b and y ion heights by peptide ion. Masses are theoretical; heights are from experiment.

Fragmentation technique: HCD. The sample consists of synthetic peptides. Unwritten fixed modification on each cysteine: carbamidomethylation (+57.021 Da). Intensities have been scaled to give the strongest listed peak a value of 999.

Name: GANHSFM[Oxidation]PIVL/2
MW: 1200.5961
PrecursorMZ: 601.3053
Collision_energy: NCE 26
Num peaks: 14
132.102 60 y1
231.170 360 y2
380.168 20 b4
381.155 300 b7^2
429.682 470 b8^2
441.307 150 y4
467.200 20 b5
486.224 799 b9^2
535.758 480 b10^2
614.268 100 b6
761.304 999 b7
858.356 10 b8
971.440 450 b9
1070.509 70 b10

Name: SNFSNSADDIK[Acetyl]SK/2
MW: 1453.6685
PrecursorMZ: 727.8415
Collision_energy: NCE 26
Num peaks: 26
147.113 60 y1
202.082 879 b2
234.145 260 y2
349.151 410 b3
404.250 330 y3
436.183 150 b4
510.254 40 y9^2
517.334 150 y4
550.226 50 b5
553.770 30 y10^2
627.304 370 y11^2
632.361 150 y5
637.258 90 b6
684.326 20 y12^2
708.295 30 b7
747.388 440 y6
818.425 569 y7
823.322 10 b8
905.457 629 y8
938.349 30 b9
1019.500 629 y9
1051.433 30 b10
1106.532 999 y10
1221.538 20 b11
1253.601 300 y11
1308.570 10 b12

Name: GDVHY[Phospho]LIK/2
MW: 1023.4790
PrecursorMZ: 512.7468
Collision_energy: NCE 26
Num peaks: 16
147.113 390 y1
173.056 40 b2
260.197 90 y2
272.124 20 b3
373.281 30 y3
377.188 509 y5^2
383.152 10 b6^2
409.183 100 b4
426.723 999 y6^2
484.236 100 y7^2
616.311 310 y4
652.213 130 b5
753.370 300 y5
765.297 400 b6
852.438 50 y6
878.381 440 b7

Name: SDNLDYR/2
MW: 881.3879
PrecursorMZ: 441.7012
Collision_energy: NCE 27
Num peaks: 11
175.119 180 y1
203.066 430 b2
283.650 10 y4^2
317.109 220 b3
338.182 679 y2
340.672 20 y5^2
430.193 30 b4
453.209 849 y3
566.293 539 y4
680.336 999 y5
795.363 150 y6

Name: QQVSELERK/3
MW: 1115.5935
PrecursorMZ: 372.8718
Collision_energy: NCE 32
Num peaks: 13
147.113 250 y1
152.111 80 y2^2
257.124 40 b2
273.174 210 y4^2
303.214 410 y2
337.695 50 y5^2
381.211 649 y6^2
430.745 150 y7^2
432.257 839 y3
485.751 120 b8^2
545.341 999 y4
674.383 320 y5
761.415 619 y6

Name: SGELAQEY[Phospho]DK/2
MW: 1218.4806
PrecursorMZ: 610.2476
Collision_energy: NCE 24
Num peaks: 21
145.061 150 b2
147.113 30 y1
262.140 50 y2
274.103 729 b3
381.639 20 y5^2
387.187 300 b4
417.157 20 y6^2
458.225 270 b5
473.700 110 y7^2
505.169 160 y3
538.221 110 y8^2
566.732 60 y9^2
586.283 70 b6
634.212 320 y4
715.326 40 b7
762.271 270 y5
833.308 999 y6
946.392 400 y7
958.355 20 b8
1073.382 20 b9
1075.434 30 y8

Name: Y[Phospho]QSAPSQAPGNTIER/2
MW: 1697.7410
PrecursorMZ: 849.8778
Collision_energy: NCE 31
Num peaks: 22
175.119 40 y1
304.162 20 y2
372.096 380 b2
393.709 10 y7^2
417.246 20 y3
459.128 90 b3
518.293 20 y4
530.165 20 b4
585.299 210 y11^2
620.818 60 y12^2
627.217 20 b5
632.336 10 y5
689.358 30 y6
786.410 639 y7
842.308 10 b7
857.448 240 y8
913.345 30 b8
985.506 60 y9
1072.538 80 y10
1169.591 999 y11
1240.628 80 y12
1327.660 170 y13

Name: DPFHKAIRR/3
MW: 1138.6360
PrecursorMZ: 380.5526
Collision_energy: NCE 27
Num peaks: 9
175.119 103 y1
213.087 59 b2
258.174 29 y4^2
322.222 132 y5^2
390.751 690 y6^2
464.285 999 y7^2
512.812 191 y8^2
515.341 29 y4
643.436 29 y5

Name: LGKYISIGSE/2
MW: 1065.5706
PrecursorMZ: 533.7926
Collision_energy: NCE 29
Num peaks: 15
148.060 999 y1
171.113 50 b2
235.092 689 y2
292.114 450 y3
299.208 150 b3
405.198 110 y4
462.271 280 b4
492.230 130 y5
575.355 430 b5
662.387 330 b6
775.471 260 b7
832.493 240 b8
896.472 50 y8
919.525 110 b9
953.494 210 y9

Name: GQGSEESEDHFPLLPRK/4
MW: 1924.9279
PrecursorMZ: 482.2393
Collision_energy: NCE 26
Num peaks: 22
147.113 330 y1
186.087 563 b2
200.637 128 y3^2
243.109 53 b3
362.247 223 y6^2
374.885 42 y9^3
400.267 999 y3
435.782 96 y7^2
446.910 138 y11^3
489.925 74 y12^3
504.311 117 y8^2
513.351 223 y4
532.939 149 y13^3
561.825 96 y9^2
561.949 213 y14^3
580.957 468 y15^3
626.346 308 y10^2
669.862 999 y11^2
723.488 457 y6
734.383 914 y12^2
798.904 638 y13^2
870.556 64 y7

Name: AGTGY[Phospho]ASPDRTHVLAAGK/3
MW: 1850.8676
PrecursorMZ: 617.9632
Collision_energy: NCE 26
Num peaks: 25
129.066 71 b2
147.113 47 y1
204.134 35 y2
230.114 129 b3
275.171 35 y3
287.135 12 b4
346.208 47 y4
459.293 59 y5
476.788 82 y9^2
530.165 59 b5
558.361 35 y6
582.828 306 y11^2
626.344 306 y12^2
647.764 35 b12^2
661.862 411 y13^2
688.234 12 b7
697.298 35 b13^2
753.840 24 b14^2
783.377 306 y14^2
789.359 47 b15^2
811.888 999 y15^2
824.878 35 b16^2
853.388 94 b17^2
862.412 294 y16^2
890.923 165 y17^2

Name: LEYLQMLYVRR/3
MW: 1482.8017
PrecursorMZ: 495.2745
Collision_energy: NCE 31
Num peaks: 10
175.119 40 y1
243.134 120 b2
406.197 20 b3
419.242 30 y6^2
483.271 120 y7^2
539.813 200 y8^2
593.352 10 y4
621.345 999 y9^2
685.866 470 y10^2
837.476 10 y6

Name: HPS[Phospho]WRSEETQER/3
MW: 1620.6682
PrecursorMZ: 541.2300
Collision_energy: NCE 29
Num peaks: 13
175.119 410 y1
235.119 979 b2
372.652 210 b5^2
432.220 60 y3
480.690 50 b7^2
517.747 110 y8^2
533.268 240 y4
545.211 40 b8^2
610.786 999 y9^2
662.310 140 y5
742.812 170 y11^2
791.353 80 y6
878.385 320 y7

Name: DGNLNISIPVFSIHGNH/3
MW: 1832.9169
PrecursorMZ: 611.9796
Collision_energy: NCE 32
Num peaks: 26
156.077 170 y1
173.056 100 b2
232.604 10 y4^2
270.120 30 y2
287.099 490 b3
327.141 90 y3
332.662 20 y6^2
400.183 100 b4
406.196 80 y7^2
455.730 30 y8^2
464.200 200 y4
504.257 999 y9^2
514.226 50 b5
560.799 100 y10^2
577.284 60 y5
604.315 40 y11^2
627.310 60 b6
660.857 20 y12^2
664.316 130 y6
714.342 10 b7
717.878 10 y13^2
811.385 320 y7
910.453 80 y8
1007.506 709 y9
1120.590 30 y10
1207.622 70 y11